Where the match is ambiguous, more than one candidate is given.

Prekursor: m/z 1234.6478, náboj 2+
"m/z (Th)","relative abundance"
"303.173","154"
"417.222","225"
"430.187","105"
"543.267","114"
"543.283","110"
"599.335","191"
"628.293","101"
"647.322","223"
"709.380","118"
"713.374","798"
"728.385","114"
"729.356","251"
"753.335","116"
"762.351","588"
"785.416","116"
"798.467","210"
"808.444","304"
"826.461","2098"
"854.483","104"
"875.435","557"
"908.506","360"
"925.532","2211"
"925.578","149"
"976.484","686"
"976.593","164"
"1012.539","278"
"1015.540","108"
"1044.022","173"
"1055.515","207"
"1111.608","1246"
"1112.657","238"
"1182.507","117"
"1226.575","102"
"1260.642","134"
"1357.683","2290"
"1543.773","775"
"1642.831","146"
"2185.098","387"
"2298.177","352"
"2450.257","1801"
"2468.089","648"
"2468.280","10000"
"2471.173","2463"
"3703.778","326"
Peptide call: VALVTDNIVWPNGITLDMVNQR
Confidence in the match: 99%
Molecular formula: C109H178N30O33S
Calculated mass: 2467.2893 Da
Error: -3.4 ppm
Intensity explained: 75%
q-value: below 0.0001
From protein: Low-density lipoprotein receptor-like (ldlrb, A0A8D0DDB6)
Precursor neutral mass: 2467.281 Da
Peaks accounted for: 303.173 = y2, 417.222 = y3, 647.322 = y5, 762.351 = y6, 875.435 = y7, 976.484 = y8, 1260.642 = y11, 1357.683 = y12, 1543.773 = y13, 1642.831 = y14, 2185.098 = y19, 2298.177 = y20, 599.335 = b6, 713.374 = b7, 826.461 = b8, 925.532 = b9, 1111.608 = b10, 808.444 = b8-H2O, 908.506 = b9-NH3, 798.467 = a8, 2468.280 = prec

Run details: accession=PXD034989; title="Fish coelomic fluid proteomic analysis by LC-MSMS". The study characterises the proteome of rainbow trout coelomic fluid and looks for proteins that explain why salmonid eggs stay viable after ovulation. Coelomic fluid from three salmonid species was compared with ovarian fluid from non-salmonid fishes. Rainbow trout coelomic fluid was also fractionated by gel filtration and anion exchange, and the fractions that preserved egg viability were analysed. Proteins were digested with trypsin. Mass spectrometer used: timsTOF Pro.